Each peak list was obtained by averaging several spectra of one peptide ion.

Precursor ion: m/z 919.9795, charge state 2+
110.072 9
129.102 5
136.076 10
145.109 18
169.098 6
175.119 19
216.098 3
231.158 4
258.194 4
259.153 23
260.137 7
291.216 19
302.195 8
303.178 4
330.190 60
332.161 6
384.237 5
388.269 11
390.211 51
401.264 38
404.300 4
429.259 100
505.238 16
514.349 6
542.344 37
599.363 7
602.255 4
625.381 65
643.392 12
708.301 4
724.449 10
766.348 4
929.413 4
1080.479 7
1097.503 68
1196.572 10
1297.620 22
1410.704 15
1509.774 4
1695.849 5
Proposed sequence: (itraq4)-NAVITVPAYFNDSQR
Confidence in the match: 0.99
Molecular formula: C79[13C]3H127N22[15N]O25
Bond coverage: 12 of 14
Peak assignments: 175.12 y1 | 303.18 y2 | 390.21 y3 | 505.24 y4 | 766.35 y6 | 929.41 y7 | 1097.50 y9 | 1196.57 y10 | 1297.62 y11 | 1410.70 y12 | 1509.77 y13 | 259.15 b1 | 330.19 b2 | 429.26 b3 | 542.34 b4 | 643.39 b5 | 602.26 y5-NH3 | 1080.48 y9-NH3 | 625.38 b5-H2O | 724.45 b6-H2O | 231.16 a1 | 302.20 a2 | 401.26 a3 | 514.35 a4 | 169.10 int PA | 216.10 int SQ | 332.16 int PAY | 708.30 int PAYFND | 136.08 immonium Y | 145.11 whole tag

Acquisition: Species sampled: Plasmodium falciparum. Which fragmentation method? HCD.